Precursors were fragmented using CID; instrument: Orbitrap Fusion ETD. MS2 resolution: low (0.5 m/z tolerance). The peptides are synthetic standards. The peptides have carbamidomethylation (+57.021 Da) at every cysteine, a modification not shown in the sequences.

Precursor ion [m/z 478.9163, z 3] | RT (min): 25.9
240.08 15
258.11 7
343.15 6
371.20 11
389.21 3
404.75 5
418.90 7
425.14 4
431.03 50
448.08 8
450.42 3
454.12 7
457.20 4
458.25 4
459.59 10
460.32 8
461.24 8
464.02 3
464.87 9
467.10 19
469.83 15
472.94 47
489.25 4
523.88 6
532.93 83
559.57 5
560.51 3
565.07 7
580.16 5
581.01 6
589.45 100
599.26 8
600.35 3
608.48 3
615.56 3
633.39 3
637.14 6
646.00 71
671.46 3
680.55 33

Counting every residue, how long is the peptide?
It has 14 residues.

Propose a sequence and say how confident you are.
GSLISHQLVHTGEG [firm]

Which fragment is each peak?
589.45 is y11++, 532.93 is y10++, 646.00 is y12++, 431.03 is y12+++, 472.94 is p-H2O+++, 680.55 is b13++, 240.08 is b3-H2O, 371.20 is b4, 459.59 is b9-H2O++ or b9-NH3++, 599.26 is y6, 258.11 is b3, 418.90 is b8++, 489.25 is y9++, 600.35 is y6 iso1

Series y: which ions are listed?
y6, y9, y10, y11 and y12.

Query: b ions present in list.
b3, b4, b8 and b13.